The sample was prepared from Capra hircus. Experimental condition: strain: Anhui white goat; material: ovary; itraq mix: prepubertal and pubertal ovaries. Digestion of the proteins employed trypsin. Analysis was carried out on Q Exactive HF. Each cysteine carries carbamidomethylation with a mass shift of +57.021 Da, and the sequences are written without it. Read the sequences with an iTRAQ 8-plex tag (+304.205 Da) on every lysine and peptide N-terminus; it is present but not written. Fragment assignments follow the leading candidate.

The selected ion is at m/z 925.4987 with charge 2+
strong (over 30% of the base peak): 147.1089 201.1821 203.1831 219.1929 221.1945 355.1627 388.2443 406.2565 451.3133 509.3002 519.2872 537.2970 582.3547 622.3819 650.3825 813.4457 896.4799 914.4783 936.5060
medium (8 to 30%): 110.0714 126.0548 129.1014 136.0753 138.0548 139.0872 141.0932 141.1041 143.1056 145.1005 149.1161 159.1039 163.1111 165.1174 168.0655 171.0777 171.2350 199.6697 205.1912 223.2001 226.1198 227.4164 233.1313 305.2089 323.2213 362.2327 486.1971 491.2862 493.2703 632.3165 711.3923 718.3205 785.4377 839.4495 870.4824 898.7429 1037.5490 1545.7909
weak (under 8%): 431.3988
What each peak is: 451.3133 (y1 +K) | 582.3547 (y2 +M) | 711.3923 (y3 +E) | 839.4495 (y4 +Q) | 936.5060 (y5 +P) | 1037.5490 (y6 +T) | 519.2872 (y6++) | 406.2565 (b1 +T) | 537.2970 (b2 +M) | 650.3825 (b3 +L) | 813.4457 (b4 +Y) | 914.4783 (b5 +T) | 896.4799 (b5-H2O) | 509.3002 (a2) | 622.3819 (a3) | 486.1971 (internal-PQEM) | 136.0753 (imm(Y)) | 305.2089 (intact tag)
Proposed peptide: TMLYTPQEMK
Reliability: 99%
Modified residues: only the fixed ones
Elemental formula: C68[13C]14H136N18[15N]2O23S2
Error: -6.0 ppm
Matched intensity: 47%
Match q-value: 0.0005
Neutral mass: 1848.983 Da